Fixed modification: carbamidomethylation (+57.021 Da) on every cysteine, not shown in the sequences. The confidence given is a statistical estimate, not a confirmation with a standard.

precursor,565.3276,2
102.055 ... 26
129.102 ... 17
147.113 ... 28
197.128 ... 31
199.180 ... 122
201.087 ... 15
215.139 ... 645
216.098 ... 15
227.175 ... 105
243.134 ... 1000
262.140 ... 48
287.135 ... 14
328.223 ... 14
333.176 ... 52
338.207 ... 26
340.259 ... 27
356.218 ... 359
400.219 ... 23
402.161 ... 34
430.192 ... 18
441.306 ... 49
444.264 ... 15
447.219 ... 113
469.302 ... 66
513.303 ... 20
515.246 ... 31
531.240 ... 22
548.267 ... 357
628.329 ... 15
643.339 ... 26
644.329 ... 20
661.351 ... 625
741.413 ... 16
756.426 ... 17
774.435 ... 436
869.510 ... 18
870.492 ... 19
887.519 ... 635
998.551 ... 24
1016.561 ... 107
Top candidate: LELLLTNADK, firm, 99%
Modified residues: none | Molecular formula: C50H88N12O17 | Precursor error: +1.4 ppm | Share of listed intensity explained: 98% | Bonds covered: 9 of 9 | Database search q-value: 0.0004 | Cleavage: one end was not made by the enzyme
Peak annotations:
y1 147.113
y2 262.140
y3 333.176
y4 447.219
y5 548.267
y6 661.351
y7 774.435
y8 887.519
y8^2 444.264
y9 1016.561
b2 243.134
b3 356.218
b4 469.302
y1-18 129.102
y4-17 430.192
y5-17 531.240
y6-18 643.339
y6-17 644.329
y7-18 756.426
y8-18 869.510
y8-17 870.492
y9-18 998.551
b3-18 338.207
a2 215.139
a3 328.223
a4 441.306
int(LL-28) 199.180
int(TN) 216.098
int(LL) 227.175
int(TNA) 287.135
int(LLL) 340.259
int(LTNA) 400.219
int(TNAD) 402.161
immonium E 102.055

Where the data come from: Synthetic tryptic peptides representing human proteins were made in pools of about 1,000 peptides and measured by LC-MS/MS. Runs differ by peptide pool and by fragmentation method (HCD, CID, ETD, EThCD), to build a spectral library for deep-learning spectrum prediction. Sample conditions: run type: standard; material: synthetic tryptic peptide pool. Recorded with HCD fragmentation (instrument: Orbitrap Fusion ETD). Material: synthetic peptides.